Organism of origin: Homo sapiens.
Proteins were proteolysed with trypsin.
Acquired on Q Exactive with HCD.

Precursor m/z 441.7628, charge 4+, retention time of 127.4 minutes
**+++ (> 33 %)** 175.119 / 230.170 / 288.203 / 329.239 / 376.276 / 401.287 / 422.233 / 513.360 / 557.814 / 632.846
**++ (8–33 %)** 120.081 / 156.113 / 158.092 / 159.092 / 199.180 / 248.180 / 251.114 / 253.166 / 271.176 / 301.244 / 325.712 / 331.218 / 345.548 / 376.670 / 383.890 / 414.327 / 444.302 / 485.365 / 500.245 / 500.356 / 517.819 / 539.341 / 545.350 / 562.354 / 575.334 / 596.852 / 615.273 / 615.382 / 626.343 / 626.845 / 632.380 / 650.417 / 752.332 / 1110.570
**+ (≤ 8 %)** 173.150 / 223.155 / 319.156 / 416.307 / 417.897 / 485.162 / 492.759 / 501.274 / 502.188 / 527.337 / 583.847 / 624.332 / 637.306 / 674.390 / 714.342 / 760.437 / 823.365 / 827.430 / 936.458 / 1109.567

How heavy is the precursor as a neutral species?
The expression (m/z − 1.00728) × 4 evaluates to 1763.022 Da.

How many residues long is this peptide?
It contains 13 residues.

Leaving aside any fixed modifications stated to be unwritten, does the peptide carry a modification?
Modified: yes (a TMT 6/10/11-plex tag on the N-terminus).

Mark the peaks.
[(175.12, "y1 +R"), (288.20, "y2 +I"), (401.29, "y3 +I"), (500.36, "y4 +V"), (615.38, "y5 +D"), (501.27, "y8^2 +RDD"), (557.81, "y9^2 +I"), (626.34, "y10^2 +H"), (417.90, "y10^3"), (329.24, "b1 +(+229.16)-V"), (513.36, "b3 +LA"), (650.42, "b4 +H"), (325.71, "b4^2"), (517.82, "b7^2 +IRD"), (345.55, "b7^3"), (575.33, "b8^2 +D"), (383.89, "b8^3"), (632.85, "b9^2 +D"), (422.23, "b9^3"), (158.09, "y1-NH3"), (271.18, "y2-NH3"), (827.43, "y7-H2O"), (492.76, "y8-NH3^2"), (624.33, "b9-NH3^2"), (301.24, "a1"), (414.33, "a2"), (485.37, "a3"), (500.25, "internal IRDD"), (502.19, "internal RDDD"), (230.17, "cleaved tag"), (626.85, "y10^2 13C")]

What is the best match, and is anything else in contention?
(+229.16)-VLAHIRDDDVIIR - 99%

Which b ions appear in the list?
b1, b3, b4, b7, b8 and b9.

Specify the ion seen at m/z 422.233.
You are looking at b9^3 at m/z 422.233, which corresponds to the first 9 residues (VLAHIRDDD), charge 3+.